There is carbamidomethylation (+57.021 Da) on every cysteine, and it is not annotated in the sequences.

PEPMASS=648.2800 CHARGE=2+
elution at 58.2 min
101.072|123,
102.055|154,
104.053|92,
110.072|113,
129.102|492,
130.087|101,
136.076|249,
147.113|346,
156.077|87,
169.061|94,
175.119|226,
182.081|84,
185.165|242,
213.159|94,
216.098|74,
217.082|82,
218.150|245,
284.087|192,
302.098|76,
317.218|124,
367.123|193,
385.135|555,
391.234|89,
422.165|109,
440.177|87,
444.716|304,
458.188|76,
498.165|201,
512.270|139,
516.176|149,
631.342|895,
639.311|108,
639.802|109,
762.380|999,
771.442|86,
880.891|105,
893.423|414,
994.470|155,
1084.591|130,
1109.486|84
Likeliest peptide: EGDTMMGQQ[Deamidated]VAK
Match confidence: about even
Lower-ranked matches: EGDTMMGQ[Deamidated]QVAK (about even)
Protein match: Prostaglandin reductase 1 (PTGR1, Q14914); Residues: 59-70; Taxon: Homo sapiens; Observed mass: 1294.545 Da
Peak assignments under the best match: {"762.38": "y(7)", "631.34": "y(6)", "385.14": "b(4)-H2O", "129.10": "y(1)-H2O", "893.42": "y(8)", "147.11": "y(1)", "218.15": "y(2)", "284.09": "b(3)-H2O", "994.47": "y(9)", "102.06": "a(1)", "516.18": "b(5)-H2O", "317.22": "y(3)", "101.07": "Q immonium", "130.09": "y(1)-NH3", "169.06": "b(2)-H2O", "104.05": "M immonium", "217.08": "internal DT", "302.10": "b(3)"}

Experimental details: The sample originates from Homo sapiens. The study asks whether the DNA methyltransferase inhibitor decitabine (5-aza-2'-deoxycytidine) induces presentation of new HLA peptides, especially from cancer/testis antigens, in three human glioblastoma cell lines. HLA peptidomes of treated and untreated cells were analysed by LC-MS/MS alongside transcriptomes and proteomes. Sample conditions: material: glioblastoma cell line cells. MS2 fragmentation method: HCD.